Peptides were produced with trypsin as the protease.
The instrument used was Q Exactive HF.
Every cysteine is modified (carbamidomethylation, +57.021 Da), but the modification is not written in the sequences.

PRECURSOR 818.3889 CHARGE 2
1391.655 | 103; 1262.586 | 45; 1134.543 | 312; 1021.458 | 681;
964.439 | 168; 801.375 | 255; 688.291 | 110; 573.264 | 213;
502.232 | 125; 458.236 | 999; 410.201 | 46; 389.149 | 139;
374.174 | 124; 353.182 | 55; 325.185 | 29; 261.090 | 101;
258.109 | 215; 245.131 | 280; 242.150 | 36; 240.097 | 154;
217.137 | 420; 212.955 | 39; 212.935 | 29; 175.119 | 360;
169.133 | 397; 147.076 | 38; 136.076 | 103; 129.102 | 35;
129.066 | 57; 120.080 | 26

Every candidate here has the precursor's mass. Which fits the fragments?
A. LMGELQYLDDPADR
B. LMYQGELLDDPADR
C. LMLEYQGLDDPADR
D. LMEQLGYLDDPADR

D, i.e. LMEQLGYLDDPADR.

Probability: 0.99
Peak assignments:
136.08  Imm-Y
175.12  y_1
217.14  a_2
240.10  int(EQ-H2O)
242.15  int(QL)
245.13  b_2
258.11  int(EQ)
261.09  int(ME)
374.17  b_3
389.15  int(MEQ)
458.24  y_4
502.23  b_4
573.26  y_5
688.29  y_6
801.38  y_7
964.44  y_8
1021.46  y_9
1134.54  y_10
1391.66  y_12